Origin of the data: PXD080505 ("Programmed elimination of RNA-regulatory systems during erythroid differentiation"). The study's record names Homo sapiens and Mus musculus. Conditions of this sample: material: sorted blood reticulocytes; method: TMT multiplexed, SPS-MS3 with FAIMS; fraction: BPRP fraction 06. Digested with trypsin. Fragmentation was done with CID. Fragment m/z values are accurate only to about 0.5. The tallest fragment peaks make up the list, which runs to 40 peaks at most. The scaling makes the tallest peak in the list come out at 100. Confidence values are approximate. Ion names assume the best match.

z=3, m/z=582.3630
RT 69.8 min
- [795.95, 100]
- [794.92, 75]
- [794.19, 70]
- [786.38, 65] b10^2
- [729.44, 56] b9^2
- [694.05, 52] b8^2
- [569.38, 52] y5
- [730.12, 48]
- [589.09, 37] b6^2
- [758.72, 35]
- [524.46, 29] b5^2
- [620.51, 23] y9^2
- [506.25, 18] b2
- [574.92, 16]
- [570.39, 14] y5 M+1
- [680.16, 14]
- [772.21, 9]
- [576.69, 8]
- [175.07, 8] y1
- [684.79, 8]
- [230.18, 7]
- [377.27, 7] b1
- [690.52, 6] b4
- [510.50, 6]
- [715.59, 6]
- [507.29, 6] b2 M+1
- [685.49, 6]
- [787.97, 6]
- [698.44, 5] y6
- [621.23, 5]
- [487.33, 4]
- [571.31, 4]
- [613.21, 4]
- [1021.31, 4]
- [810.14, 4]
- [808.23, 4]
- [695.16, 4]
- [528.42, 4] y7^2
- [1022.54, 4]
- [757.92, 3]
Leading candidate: [TMT6plex]-FEALK[TMT6plex]EPLAIR - 99%
Mods: a TMT 6/10/11-plex tag on the N-terminus and a TMT 6/10/11-plex tag on K5 | Calculated mass: 1744.0653 Da | Error: +1.1 ppm | Bonds covered: 8 of 10 | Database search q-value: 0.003 | From protein: Spectrin alpha chain, erythrocytic 1 (Spta1, P08032) | Location: 773-783 | Species: Mus musculus | Precursor neutral mass: 1744.067 Da